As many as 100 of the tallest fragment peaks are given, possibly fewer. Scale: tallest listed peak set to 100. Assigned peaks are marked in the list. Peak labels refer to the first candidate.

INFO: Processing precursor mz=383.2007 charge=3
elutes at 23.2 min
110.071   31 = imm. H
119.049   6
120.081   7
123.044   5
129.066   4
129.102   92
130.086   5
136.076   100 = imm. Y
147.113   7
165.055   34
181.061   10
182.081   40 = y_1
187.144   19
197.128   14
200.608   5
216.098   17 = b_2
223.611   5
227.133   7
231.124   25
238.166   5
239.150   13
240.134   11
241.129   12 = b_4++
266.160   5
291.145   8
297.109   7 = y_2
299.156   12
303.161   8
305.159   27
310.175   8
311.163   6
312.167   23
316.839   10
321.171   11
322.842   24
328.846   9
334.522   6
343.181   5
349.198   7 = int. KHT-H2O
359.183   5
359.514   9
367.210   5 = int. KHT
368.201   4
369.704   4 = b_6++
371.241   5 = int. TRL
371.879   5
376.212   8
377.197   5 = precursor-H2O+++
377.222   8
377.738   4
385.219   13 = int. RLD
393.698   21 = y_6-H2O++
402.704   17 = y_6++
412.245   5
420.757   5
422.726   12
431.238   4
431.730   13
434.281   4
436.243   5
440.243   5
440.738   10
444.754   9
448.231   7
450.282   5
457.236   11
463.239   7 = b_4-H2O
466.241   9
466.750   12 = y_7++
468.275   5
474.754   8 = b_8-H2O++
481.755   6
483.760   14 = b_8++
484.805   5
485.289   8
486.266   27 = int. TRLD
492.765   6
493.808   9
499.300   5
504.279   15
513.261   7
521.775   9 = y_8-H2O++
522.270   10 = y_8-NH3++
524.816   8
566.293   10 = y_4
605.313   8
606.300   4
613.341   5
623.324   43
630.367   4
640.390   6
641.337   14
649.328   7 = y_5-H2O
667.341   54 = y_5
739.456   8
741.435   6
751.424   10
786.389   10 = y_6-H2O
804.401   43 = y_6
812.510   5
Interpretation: SQKHTRLDY [firm, 99%]
Mods: none | Calculated monoisotopic mass: 1146.5782 Da | Cleavages seen: 7 of 8 | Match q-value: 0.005 | Protein match: T-cell immunoglobulin and mucin domain-containing protein 4 (TIMD4, Q96H15) | Position in protein: 346-354

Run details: The sample analysed here came from Homo sapiens. Sample conditions: extract: HLA-I bound peptides (immunoprecipitation). The workflow contained no protease digestion step. Fragmentation by HCD; spectra measured on Orbitrap Fusion Lumos.